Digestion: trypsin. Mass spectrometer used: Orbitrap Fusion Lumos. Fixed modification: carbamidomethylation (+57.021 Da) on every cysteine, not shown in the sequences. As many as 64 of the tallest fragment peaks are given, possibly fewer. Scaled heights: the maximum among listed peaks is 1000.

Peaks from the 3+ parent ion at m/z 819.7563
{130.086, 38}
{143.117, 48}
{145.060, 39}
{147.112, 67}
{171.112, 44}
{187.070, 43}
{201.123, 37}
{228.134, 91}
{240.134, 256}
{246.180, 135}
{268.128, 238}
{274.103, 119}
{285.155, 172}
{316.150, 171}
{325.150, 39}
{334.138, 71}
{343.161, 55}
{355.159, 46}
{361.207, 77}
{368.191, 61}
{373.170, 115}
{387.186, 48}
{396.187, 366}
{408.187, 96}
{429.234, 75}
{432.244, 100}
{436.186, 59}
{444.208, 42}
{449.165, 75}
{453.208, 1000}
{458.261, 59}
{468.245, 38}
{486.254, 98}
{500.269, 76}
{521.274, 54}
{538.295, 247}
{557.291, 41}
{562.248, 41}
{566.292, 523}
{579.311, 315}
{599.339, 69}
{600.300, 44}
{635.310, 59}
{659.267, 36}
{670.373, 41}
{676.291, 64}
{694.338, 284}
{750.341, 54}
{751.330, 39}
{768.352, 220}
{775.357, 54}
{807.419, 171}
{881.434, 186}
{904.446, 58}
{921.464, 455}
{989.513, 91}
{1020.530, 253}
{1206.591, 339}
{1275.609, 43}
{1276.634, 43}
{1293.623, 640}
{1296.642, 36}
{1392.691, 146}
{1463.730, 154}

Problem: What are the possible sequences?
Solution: [Gln->pyro-Glu]-QGVQGISDLIAVSGEVNLDFADVK (confidence 0.99)

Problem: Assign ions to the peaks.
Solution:
b5: 453.208
y12: 1293.623
b6: 566.292
y8: 921.464
b4: 396.187
y11: 1206.591
y5: 579.311
y6: 694.338
a3: 240.134
y9: 1020.530
a6: 538.295
b3: 268.128
b8: 768.352
b9: 881.434
int(GVQ): 285.155
int(ISD): 316.150
y7: 807.419
y14: 1463.730
y13: 1392.691
y2: 246.180
int(SGE): 274.103
int(GISD): 373.170
y4: 432.244
int(VQ): 228.134
y3: 361.207
int(ISDL): 429.234
int(DFAD): 449.165
int(DFA): 334.138
y1: 147.112
a4: 368.191
b7-H2O: 635.310
b5-NH3: 436.186
int(EVN): 343.161
b8-H2O: 750.341
int(GI-CO): 143.117
int(GI): 171.112
int(GE): 187.070
y12-H2O: 1275.609
int(EVN-H2O): 325.150
int(SG): 145.060
y1-NH3: 130.086
int(IS): 201.123

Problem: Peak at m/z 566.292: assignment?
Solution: m/z 566.292 represents b6, namely the first 6 residues (QGVQGI), charge 1+.

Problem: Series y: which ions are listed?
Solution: y1, y2, y3, y4, y5, y6, y7, y8, y9, y11, y12, y13 and y14.

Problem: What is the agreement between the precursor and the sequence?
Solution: The mass error is +1.5 ppm, as the calculated m/z is 819.7551.